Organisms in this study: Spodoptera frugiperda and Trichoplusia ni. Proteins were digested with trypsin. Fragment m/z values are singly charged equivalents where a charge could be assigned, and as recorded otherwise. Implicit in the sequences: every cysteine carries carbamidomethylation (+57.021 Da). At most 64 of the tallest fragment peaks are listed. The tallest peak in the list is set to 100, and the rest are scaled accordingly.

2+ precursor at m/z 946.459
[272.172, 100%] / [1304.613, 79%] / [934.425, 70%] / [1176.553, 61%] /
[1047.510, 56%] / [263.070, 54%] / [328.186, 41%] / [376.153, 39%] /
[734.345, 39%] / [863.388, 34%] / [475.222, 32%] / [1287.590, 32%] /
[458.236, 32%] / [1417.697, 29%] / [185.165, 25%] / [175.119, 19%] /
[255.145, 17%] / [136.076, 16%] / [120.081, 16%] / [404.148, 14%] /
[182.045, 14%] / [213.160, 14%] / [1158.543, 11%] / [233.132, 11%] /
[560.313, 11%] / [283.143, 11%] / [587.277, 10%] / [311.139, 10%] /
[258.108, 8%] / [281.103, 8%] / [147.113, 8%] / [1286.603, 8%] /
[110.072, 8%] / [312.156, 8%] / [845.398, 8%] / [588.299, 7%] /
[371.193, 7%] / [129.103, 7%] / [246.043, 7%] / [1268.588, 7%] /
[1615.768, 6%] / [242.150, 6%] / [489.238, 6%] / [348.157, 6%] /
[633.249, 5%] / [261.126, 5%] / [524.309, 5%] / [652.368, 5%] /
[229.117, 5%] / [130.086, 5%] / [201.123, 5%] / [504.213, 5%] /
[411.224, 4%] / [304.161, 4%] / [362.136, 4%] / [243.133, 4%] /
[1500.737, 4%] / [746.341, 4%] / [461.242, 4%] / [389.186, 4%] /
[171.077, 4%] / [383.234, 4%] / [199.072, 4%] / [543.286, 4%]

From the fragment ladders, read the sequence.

With a charge of 2+, the precursor at m/z 946.459 amounts to 1890.903 Da as a neutral molecule.

The y ions, taken from the C-terminus, build up from water plus a proton (19.018):
y1 175.119: +156.101 = R
y2 272.172: +97.053 = P
y 458.236: +186.064 = possibly W, or A + D, or E + G (order not shown)
y 587.277: +129.041 = E
y 734.345: +147.068 = F
y 863.388: +129.043 = E
y 934.425: +71.037 = A
y 1047.510: +113.085 = L/I
y 1176.553: +129.043 = E
y 1304.613: +128.060 = Q
y 1417.697: +113.084 = L/I
Subtracting the last y ion from MH+: 474.21 = a gap that this step does not resolve

For the b series, read from the N-terminus and start from a proton (1.007):
b2 213.160: +212.153 = possibly L/I + V (order not shown)
b3 328.186: +115.026 = D
b4 475.222: +147.036 = M(+15.99)

Result: (212.153 Da)DM[Oxidation]LQELAEFE(186.064 Da)PR, incomplete where a mass is shown. Each L may be isoleucine.

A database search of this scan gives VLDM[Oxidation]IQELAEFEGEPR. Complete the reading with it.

- VL: calculated 212.152, observed 212.153
- GE: calculated 186.064, observed 186.064
The peptide's calculated mass is 1890.903 Da.

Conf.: 99%
Fragment annotation:
mz,ion
175.119,y1+ +R
272.172,y2+ +P
458.236,y4+ +GE
587.277,y5+ +E
734.345,y6+ +F
863.388,y7+ +E
934.425,y8+ +A
1047.510,y9+ +L
1176.553,y10+ +E
1304.613,y11+ +Q
1417.697,y12+ +I
213.160,b2+ +VL
328.186,b3+ +D
475.222,b4+ +M[Oxidation]
255.145,y2-NH3+
1158.543,y10-H2O+
1286.603,y11-H2O+
1287.590,y11-NH3+
1500.737,y13-CH4SO+
1615.768,y14-CH4SO+
411.224,b4-CH4SO+
524.309,b5-CH4SO+
652.368,b6-CH4SO+
185.165,a2+
201.123,int(LD-CO)
229.117,int(LD)
233.132,int(M[Oxidation]I-CO)
242.150,int(IQ)
243.133,int(EL)
258.108,int(QE)
261.126,int(M[Oxidation]I)
263.070,int(DM[Oxidation])
348.157,int(AEF)
371.193,int(IQE)
376.153,int(LDM[Oxidation])
389.186,int(M[Oxidation]IQ)
461.242,int(LAEF)
489.238,int(LDM[Oxidation]I)
504.213,int(DM[Oxidation]IQ)
120.081,immonium F